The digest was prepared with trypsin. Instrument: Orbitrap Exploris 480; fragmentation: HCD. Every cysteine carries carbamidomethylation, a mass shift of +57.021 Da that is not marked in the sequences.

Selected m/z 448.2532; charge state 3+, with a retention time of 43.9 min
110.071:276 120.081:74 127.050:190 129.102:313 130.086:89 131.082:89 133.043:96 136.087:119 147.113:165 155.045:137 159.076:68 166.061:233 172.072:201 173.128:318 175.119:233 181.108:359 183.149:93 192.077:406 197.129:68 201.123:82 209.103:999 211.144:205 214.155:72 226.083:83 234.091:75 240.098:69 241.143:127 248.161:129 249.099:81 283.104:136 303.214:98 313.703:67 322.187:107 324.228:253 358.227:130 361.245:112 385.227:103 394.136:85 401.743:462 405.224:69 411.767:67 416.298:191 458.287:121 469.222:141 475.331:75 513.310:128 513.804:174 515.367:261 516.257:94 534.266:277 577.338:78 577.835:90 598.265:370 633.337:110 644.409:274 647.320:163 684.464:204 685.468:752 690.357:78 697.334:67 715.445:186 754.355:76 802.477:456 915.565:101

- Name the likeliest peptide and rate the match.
  GNQQISAEVIKR [confident, 99%]

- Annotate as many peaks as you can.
  155.045 = b2-NH3, 172.072 = b2, 175.119 = y1, 283.104 = b3-NH3, 303.214 = y2, 313.703 = y5-H2O++, 358.227 = y6++, 401.743 = y7++, 416.298 = y3, 458.287 = y8++, 513.310 = y9-H2O++, 513.804 = y9-NH3++, 515.367 = y4, 577.338 = y10-H2O++, 577.835 = y10-NH3++, 644.409 = y5, 715.445 = y6, 802.477 = y7, 915.565 = y8

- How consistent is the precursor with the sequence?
  The theoretical value, m/z 448.2528, yields a relative error of +1.0 ppm.